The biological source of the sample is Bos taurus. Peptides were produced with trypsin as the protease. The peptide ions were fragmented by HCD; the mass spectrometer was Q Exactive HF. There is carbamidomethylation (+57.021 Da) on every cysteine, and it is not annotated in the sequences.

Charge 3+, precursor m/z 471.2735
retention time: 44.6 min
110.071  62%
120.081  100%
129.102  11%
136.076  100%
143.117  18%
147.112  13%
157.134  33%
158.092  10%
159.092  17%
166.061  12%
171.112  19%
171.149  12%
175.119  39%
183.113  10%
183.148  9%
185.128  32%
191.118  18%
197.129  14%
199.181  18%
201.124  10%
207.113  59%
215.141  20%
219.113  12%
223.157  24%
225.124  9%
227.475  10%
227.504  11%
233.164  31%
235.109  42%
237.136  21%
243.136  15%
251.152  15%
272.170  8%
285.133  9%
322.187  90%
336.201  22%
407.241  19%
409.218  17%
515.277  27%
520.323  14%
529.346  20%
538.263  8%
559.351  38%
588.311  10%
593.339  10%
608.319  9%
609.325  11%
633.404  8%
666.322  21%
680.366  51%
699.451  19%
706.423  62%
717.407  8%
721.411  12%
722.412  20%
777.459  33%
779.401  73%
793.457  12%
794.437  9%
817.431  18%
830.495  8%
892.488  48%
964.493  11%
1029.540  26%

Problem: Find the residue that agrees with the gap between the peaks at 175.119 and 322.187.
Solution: The spacing comes out at 147.068. That corresponds to phenylalanine (F), residue mass 147.068.

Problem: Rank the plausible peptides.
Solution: IAVVHILQTDFR
Confidence: very high, 99%

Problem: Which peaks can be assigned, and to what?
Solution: 110.071 [H immonium]; 120.081 [F immonium]; 157.134 [a2]; 158.092 [y1-NH3]; 175.119 [y1]; 185.128 [b2]; 219.113 [y3++]; 322.187 [y2]; 336.201 [int. VVH]; 407.241 [int. AVVH]; 515.277 [y8++]; 520.323 [b5]; 538.263 [y4]; 633.404 [b6]; 666.322 [y5]; 779.401 [y6]; 892.488 [y7]; 1029.540 [y8]